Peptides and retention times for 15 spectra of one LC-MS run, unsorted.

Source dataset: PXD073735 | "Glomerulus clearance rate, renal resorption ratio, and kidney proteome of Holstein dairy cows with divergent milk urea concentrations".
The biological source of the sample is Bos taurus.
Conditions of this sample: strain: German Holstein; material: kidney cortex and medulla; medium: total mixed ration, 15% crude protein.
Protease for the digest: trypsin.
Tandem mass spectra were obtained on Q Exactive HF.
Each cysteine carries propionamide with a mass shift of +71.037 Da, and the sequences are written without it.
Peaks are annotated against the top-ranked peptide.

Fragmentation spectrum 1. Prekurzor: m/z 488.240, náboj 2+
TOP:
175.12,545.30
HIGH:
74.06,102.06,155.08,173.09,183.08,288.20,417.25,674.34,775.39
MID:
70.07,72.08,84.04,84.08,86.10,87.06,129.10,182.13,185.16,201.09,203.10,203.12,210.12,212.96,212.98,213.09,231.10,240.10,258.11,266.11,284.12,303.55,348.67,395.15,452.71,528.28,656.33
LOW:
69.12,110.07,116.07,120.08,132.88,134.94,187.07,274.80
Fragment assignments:
ion	m/z
imm(T)	74.06
imm(E-H2O)	84.04
imm(L/I)	86.10
a1	102.06
a2	173.09
y1	175.12
b2-H2O	183.08
b2	201.09
TE-CO internal	203.10
TE-H2O internal	213.09
TE internal	231.10
EQ-H2O internal	240.10
EQ internal	258.11
b3-H2O	284.12
y2	288.20
y3	417.25
y4-NH3	528.28
y4	545.30
y5-H2O	656.33
y5	674.34
y6	775.39
First choice: EATEQEIR [0.99]
tR = 15.0 min

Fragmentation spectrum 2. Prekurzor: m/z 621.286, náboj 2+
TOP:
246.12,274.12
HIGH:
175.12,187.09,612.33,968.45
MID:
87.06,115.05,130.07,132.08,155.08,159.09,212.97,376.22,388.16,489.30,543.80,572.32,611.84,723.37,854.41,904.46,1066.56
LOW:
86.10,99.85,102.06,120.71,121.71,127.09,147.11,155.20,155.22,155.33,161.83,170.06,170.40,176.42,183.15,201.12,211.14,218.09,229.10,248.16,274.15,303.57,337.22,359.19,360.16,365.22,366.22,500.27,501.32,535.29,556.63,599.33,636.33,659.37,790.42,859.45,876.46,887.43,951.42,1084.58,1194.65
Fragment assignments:
ion	m/z
imm(L/I)	86.10
imm(N)	87.06
y1	147.11
imm(W)	159.09
a2	246.12
y2	248.16
b2	274.12
y3-NH3	359.19
a3	360.16
y3	376.22
b3	388.16
y4	489.30
y5	636.33
y6-CH4SO	659.37
y6	723.37
y7	854.41
y8-CH4SO	904.46
y8-NH3	951.42
y8	968.45
First choice: SWNMSM[Oxidation]LQTK [0.99]
tR = 45.5 min

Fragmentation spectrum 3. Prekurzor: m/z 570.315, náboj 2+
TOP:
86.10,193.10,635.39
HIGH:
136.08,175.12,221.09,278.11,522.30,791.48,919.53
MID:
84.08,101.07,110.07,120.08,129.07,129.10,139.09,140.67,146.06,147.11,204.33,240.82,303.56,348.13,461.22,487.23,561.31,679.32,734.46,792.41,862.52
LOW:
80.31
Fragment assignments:
ion	m/z
imm(L/I)	86.10
GA-CO internal	101.07
imm(F)	120.08
GA internal	129.07
imm(Y)	136.08
y1	175.12
a2	193.10
b2	221.09
b3	278.11
b6-H2O	487.23
y4	522.30
p-H2O(2+)	561.31
y5	635.39
y6	734.46
y7	791.48
y8	862.52
y9	919.53
First choice: GYGAGVITVFR [0.99]
tR = 61.2 min

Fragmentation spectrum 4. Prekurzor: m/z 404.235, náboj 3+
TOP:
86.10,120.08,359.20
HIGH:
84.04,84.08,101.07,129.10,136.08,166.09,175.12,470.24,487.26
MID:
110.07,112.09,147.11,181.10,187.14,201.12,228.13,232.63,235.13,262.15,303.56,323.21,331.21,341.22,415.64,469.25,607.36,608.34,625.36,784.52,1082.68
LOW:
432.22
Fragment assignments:
ion	m/z
imm(Q-NH3)	84.04
imm(L/I)	86.10
a1	101.07
imm(R-NH3)	112.09
y1	175.12
b2	228.13
y4-H2O(2+)	235.13
b3-H2O	323.21
b3	341.22
y3	359.20
y4-H2O	469.25
y4-NH3	470.24
y4	487.26
b6-H2O	607.36
b6-NH3	608.34
b6	625.36
First choice: QVLLNGVQPSR [0.99]
tR = 41.3 min

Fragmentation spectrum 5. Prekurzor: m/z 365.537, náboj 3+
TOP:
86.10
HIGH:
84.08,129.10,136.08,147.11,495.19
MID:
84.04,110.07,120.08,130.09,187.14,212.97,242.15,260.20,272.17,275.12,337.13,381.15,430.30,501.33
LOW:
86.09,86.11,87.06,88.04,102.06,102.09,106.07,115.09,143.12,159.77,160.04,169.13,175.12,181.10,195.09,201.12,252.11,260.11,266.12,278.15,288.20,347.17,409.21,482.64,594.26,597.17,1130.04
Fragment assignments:
ion	m/z
imm(E-H2O)	84.04
imm(K-NH3)	84.08
imm(L/I)	86.10
imm(N)	87.06
imm(E)	102.06
imm(H)	110.07
y1-H2O	129.10
y1-NH3	130.09
y1	147.11
b2	195.09
VAA internal	242.15
b3	252.11
y2	260.20
b4	381.15
y4	430.30
b5	495.19
y5	501.33
b6	594.26
First choice: HGGENVAAVLK [0.99]
tR = 31.2 min

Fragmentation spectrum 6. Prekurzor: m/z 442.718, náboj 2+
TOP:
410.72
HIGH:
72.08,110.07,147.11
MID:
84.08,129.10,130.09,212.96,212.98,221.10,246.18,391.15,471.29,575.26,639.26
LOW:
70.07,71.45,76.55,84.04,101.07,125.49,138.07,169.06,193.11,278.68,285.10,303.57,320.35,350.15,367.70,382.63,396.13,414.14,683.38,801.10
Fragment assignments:
ion	m/z
imm(P)	70.07
imm(V)	72.08
imm(E-H2O)	84.04
imm(K-NH3)	84.08
imm(Q)	101.07
imm(H)	110.07
y1-H2O	129.10
y1-NH3	130.09
y1	147.11
b2-CH4SO	221.10
y2	246.18
b2	285.10
b3-CH4SO	350.15
b3-H2O	396.13
p-CH4SO(2+)	410.72
b3	414.14
y4	471.29
b5-CH4SO	575.26
b5	639.26
First choice: HM[Oxidation]EPQVK [0.99]
tR = 8.7 min

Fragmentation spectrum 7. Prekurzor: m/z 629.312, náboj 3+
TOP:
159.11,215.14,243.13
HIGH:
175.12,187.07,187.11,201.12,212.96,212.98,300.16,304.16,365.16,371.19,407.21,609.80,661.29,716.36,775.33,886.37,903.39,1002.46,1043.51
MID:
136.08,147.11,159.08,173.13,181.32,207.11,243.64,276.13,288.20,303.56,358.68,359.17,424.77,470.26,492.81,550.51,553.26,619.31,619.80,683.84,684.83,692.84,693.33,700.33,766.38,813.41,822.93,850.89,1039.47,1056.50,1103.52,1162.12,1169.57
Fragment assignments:
ion	m/z
a2	159.08
y1	175.12
b2	187.07
b3	300.16
y2	304.16
b4	371.19
b5	470.26
y5	661.29
y12-NH3(2+)	700.33
y6	775.33
y7-NH3	886.37
y7	903.39
y8	1002.46
y9	1103.52
First choice: GEIAVLEATVQNNQDER [0.99]
tR = 61.0 min

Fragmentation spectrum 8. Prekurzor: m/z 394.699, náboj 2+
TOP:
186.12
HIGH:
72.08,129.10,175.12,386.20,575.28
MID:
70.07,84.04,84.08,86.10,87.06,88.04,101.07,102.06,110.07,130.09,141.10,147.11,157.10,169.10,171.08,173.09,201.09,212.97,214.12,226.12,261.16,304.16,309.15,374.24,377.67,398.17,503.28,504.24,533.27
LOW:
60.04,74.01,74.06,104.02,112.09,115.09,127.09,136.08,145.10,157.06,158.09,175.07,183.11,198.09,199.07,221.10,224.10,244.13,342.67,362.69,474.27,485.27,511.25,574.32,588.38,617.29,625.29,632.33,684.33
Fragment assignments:
ion	m/z
imm(V)	72.08
imm(E-H2O)	84.04
a1	87.06
imm(E)	102.06
imm(R-NH3)	112.09
y1-NH3	158.09
y1	175.12
a2	186.12
b2	214.12
y2	304.16
y4	504.24
y5	575.28
First choice: NVAAEER [0.90]
tR = 9.1 min

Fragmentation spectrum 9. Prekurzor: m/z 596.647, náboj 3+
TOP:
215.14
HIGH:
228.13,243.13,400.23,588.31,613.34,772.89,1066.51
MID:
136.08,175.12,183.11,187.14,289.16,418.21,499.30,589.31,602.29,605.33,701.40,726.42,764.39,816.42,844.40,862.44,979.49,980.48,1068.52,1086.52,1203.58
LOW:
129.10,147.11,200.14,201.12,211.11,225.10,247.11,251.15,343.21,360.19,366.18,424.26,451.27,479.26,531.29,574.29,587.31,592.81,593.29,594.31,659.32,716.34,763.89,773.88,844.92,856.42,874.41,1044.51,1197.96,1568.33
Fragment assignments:
ion	m/z
imm(Y)	136.08
y1	175.12
a2	200.14
b2-NH3	211.11
b2	228.13
y3	343.21
y4	400.23
y5	499.30
b5	605.33
y6	613.34
y7	726.42
b8-H2O	856.42
First choice: VQYTLPDGSTLNVGPAR [0.99]
tR = 70.0 min

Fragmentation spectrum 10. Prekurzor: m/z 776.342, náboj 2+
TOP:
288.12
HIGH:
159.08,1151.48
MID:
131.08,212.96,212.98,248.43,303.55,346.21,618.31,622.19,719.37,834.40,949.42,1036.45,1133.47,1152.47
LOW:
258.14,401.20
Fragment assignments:
ion	m/z
a2	131.08
b2	159.08
y2-NH3	258.14
b3	288.12
y3	346.21
b4	401.20
y7	618.31
y8	719.37
y9	834.40
y10	949.42
y11	1036.45
y12-H2O	1133.47
y12	1151.48
First choice: SAEIDSDDTGGSAAQK [0.99]
tR = 18.7 min

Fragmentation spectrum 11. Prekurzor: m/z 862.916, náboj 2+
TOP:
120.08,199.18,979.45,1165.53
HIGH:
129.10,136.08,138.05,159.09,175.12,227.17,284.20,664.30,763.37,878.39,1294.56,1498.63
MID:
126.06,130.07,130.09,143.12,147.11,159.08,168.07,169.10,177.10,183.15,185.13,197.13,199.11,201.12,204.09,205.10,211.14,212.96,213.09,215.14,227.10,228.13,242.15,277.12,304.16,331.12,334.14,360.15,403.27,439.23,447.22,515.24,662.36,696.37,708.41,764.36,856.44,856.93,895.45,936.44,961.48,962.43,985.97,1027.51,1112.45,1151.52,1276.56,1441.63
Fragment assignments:
ion	m/z
imm(F)	120.08
imm(W)	159.09
y1	175.12
GF-CO internal	177.10
a2	199.18
GF internal	205.10
b2	227.17
FE internal	277.12
b3	284.20
y2	304.16
GFE internal	334.14
LGFE internal	447.22
y5	664.30
y6	763.37
y7	878.39
y8-NH3	962.43
y8	979.45
y9	1165.53
y10-H2O	1276.56
y10	1294.56
y11	1441.63
y12	1498.63
First choice: LLGFEWTDVSSWER [0.99]
tR = 83.6 min

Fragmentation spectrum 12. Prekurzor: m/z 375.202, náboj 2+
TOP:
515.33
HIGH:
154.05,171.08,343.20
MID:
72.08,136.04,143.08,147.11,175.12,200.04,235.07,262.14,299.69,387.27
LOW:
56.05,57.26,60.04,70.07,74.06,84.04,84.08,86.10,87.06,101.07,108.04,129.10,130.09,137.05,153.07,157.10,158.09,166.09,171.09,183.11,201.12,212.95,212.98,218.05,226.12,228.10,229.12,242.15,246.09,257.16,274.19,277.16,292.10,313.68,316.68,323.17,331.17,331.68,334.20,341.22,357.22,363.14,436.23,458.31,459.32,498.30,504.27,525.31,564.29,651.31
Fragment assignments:
ion	m/z
a1	60.04
imm(V)	72.08
imm(L/I)	86.10
y1-NH3	158.09
b2-CH4SO	171.08
y1	175.12
b3-CH4SO	228.10
b2	235.07
GAI internal	242.15
y2-NH3	257.16
y2	274.19
b3	292.10
y6-CH4SO(2+)	299.69
y6(2+)	331.68
GAIV internal	341.22
p-CH4SO(2+)	343.20
b4	363.14
y3	387.27
y4	458.31
y5-NH3	498.30
y5	515.33
First choice: SM[Oxidation]GAIVR [0.99]
tR = 14.5 min

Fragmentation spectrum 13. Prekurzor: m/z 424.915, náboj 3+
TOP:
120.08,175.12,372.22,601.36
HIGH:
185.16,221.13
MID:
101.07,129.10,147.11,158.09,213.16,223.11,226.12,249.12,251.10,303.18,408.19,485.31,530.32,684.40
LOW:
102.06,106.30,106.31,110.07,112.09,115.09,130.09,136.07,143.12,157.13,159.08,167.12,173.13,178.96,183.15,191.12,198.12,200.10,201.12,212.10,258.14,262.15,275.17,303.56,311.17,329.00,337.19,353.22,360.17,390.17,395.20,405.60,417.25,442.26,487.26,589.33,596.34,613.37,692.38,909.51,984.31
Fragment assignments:
ion	m/z
imm(Q)	101.07
imm(F)	120.08
y1-H2O	129.10
y1-NH3	130.09
y1	147.11
a2	185.16
b2	213.16
y2-NH3	258.14
y2	275.17
b4-H2O	353.22
y3	372.22
b5	442.26
y4	485.31
b6	589.33
y5-NH3	596.34
y5	613.37
y6	684.40
First choice: VIASAFAQIPQK [0.99]
tR = 52.0 min

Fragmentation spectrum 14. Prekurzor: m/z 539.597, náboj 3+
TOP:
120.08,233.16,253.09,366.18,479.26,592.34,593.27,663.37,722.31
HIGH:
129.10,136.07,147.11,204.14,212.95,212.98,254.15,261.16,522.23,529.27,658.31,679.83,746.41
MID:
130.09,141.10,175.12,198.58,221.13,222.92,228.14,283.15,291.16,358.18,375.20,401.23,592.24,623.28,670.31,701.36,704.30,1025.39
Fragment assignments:
ion	m/z
y1-H2O	129.10
y1-NH3	130.09
y1	147.11
y2	204.14
b2	253.09
y3	261.16
y4-NH3	358.18
b3	366.18
y4	375.20
b4	479.26
y5	522.23
y6-CH4SO	529.27
b5	592.34
y6	593.27
y7-CH4SO	658.31
b6	663.37
b12-NH3(2+)	670.31
y7-H2O	704.30
y7	722.31
b7-H2O	746.41
First choice: DHLLLATMEAM[Oxidation]NGGK [0.99]
tR = 54.6 min

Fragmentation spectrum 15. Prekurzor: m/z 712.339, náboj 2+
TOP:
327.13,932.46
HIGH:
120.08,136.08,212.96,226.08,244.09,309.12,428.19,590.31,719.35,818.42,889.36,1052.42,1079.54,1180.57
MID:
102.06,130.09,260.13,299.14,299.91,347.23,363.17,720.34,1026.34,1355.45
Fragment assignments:
ion	m/z
a1	102.06
imm(F)	120.08
y1-NH3	130.09
b2-H2O	226.08
b2	244.09
b3-H2O	327.13
y3	347.23
NTF internal	363.17
y5	590.31
y6	719.35
y7	818.42
y8	932.46
y9	1079.54
y10	1180.57
First choice: ENTFNVENESIK [0.99]
tR = 42.4 min